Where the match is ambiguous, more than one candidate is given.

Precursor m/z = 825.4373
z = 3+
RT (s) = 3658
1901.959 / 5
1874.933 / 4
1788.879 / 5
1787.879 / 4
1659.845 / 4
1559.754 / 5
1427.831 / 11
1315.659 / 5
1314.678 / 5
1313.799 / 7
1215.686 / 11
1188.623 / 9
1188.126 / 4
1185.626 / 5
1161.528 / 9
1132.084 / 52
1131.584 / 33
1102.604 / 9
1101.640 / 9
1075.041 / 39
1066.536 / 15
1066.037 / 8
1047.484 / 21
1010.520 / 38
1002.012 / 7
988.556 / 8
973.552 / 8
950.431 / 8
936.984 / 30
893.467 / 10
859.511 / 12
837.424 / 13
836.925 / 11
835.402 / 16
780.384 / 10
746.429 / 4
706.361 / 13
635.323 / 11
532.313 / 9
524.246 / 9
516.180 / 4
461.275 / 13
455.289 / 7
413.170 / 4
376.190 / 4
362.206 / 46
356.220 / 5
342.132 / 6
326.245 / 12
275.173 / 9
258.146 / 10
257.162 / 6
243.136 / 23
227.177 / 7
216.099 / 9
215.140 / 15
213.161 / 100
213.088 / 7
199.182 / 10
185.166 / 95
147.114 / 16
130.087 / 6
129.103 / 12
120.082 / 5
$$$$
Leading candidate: VLIEFSLLRLENPDEACAVSQK
Certainty: confident
Other candidates: none found
Modifications: none
Calculated monoisotopic mass: 2473.2887 Da
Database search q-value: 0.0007
Observed mass: 2473.290 Da
Order taken from the database: R9-E11
Peak assignments:
* 147.114 = y1
* 275.173 = y2
* 362.206 = y3
* 461.275 = y4
* 532.313 = y5
* 635.323 = y6
* 706.361 = y7
* 835.402 = y8
* 950.431 = y9
* 1047.484 = y10
* 524.246 = y10 2+
* 1161.528 = y11
* 1559.754 = y14
* 780.384 = y14 2+
* 836.925 = y15 2+
* 893.467 = y16 2+
* 936.984 = y17 2+
* 1010.520 = y18 2+
* 1075.041 = y19 2+
* 1131.584 = y20 2+
* 1188.126 = y21 2+
* 213.161 = b2
* 326.245 = b3
* 455.289 = b4
* 1313.799 = b11
* 1427.831 = b12
* 129.103 = y1-H2O
* 130.087 = y1-NH3
* 257.162 = y2-H2O
* 258.146 = y2-NH3
* 1002.012 = y18-NH3 2+
* 1066.037 = y19-H2O 2+
* 1066.536 = y19-NH3 2+
* 185.166 = a2
* 199.182 = int(LI-CO)
* 213.088 = int(PD)
* 215.140 = int(IE-CO)
* 216.099 = int(SQ)
* 227.177 = int(LI)
* 243.136 = int(IE)
* 342.132 = int(PDE)
* 356.220 = int(LIE)
* 413.170 = int(PDEA)
* 516.180 = int(PDEAC)
* 120.082 = immonium F
* 837.424 = y15 2+ iso1
* 1132.084 = y20 2+ iso1
* 1188.623 = y21 2+ iso1

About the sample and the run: Digestion of the proteins employed trypsin. These are HCD spectra acquired on Orbitrap Exploris 480.